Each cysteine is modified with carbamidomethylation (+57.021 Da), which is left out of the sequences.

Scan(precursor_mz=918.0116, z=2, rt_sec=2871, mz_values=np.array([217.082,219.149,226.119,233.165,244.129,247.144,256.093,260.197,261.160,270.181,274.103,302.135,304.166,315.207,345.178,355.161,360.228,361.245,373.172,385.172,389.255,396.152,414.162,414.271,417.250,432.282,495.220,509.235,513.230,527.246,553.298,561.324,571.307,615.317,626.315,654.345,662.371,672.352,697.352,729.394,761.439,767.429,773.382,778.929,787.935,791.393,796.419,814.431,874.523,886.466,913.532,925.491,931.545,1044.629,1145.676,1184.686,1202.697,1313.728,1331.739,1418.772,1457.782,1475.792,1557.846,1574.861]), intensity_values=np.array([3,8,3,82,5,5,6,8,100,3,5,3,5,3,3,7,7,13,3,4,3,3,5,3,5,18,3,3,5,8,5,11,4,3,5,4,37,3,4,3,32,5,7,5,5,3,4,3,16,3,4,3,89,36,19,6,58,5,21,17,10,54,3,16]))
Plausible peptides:
- LFVGSEGTLGLVTEATLK, 99%
Modified residues: none
Calculated mass: 1834.0088 Da
Precursor error: -0.1 ppm
Matched intensity: 90%
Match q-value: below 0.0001
Precursor neutral mass: 1834.009 Da
Order not fixed by the main ion series: L1-F2, L17-K18
Peak identities:
b2	261.160
y9	931.545
a2	233.165
y12	1202.697
y15	1475.792
y6	662.371
y10	1044.629
y7	761.439
y13	1331.739
y11	1145.676
y4	432.282
y14	1418.772
y16	1574.861
y8	874.523
y3	361.245
y5	561.324
y15-H2O	1457.782
y2	260.197
int. FV-CO	219.149
b3	360.228
b8-H2O	773.382
y12-H2O	1184.686
int. GSE-H2O	256.093
y16-H2O²⁺	778.929
b4	417.250
int. FV	247.144
int. FVG	304.166
int. GSE	274.103
y16²⁺	787.935
int. VGS	244.129
y13-H2O	1313.728
y9-H2O	913.532
y4-H2O	414.271
y15-H2O²⁺	729.394
b6-H2O	615.317
b9-H2O	886.466
int. VGS-H2O	226.119
int. VGSE	373.172
b8	791.393
int. GLV	270.181
int. SE	217.082
a4	389.255
int. TEA	302.135

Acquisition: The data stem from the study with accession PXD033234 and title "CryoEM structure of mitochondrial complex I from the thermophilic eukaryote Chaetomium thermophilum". Sample species: Thermochaetoides thermophila. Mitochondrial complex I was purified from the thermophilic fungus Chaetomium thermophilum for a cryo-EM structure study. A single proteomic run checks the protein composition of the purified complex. The sample: material: purified mitochondrial complex I. Enzyme used for proteolysis: trypsin. The fragmentation method was HCD, and the measurements were made on Orbitrap Fusion Lumos.